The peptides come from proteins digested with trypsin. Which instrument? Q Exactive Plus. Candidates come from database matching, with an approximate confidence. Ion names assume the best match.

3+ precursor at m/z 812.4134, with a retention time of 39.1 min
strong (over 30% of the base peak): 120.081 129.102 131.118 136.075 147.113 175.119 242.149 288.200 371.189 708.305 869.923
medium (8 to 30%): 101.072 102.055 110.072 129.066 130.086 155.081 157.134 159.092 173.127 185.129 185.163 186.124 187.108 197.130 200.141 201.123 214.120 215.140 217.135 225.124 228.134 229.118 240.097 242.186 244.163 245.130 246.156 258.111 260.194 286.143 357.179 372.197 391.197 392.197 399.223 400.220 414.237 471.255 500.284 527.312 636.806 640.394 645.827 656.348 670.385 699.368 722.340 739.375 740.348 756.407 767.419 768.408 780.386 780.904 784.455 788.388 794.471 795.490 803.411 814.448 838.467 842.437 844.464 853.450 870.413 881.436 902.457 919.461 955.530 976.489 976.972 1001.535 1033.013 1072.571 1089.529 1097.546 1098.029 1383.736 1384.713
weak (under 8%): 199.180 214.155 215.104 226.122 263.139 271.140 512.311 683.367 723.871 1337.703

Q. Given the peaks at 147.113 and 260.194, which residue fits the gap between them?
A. They sit 113.081 apart, and that matches leucine or isoleucine (L/I) (residue mass 113.084).

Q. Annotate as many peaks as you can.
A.
147.113  y1 +K
260.194  y2 +L
500.284  y9^2
723.871  y13^2
788.388  y14^2 +E
869.923  y15^2 +Y
919.461  y16^2 +V
976.489  y17^2 +N
1033.013  y18^2 +L
1097.546  y19^2 +E
242.149  b2 +IQ
371.189  b3 +E
129.102  y1-H2O
130.086  y1-NH3
242.186  y2-H2O
225.124  b2-NH3
842.437  b7-H2O
214.155  a2
357.179  int. ELN
101.072  Q immonium
102.055  E immonium
120.081  F immonium
136.075  Y immonium

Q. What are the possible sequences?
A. IQELNVYEFNEGDRNSPAVLK
Match confidence: very high, 99%

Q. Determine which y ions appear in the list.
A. y1, y2, y9, y13, y14, y15, y16, y17, y18 and y19.

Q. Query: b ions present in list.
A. b2 and b3.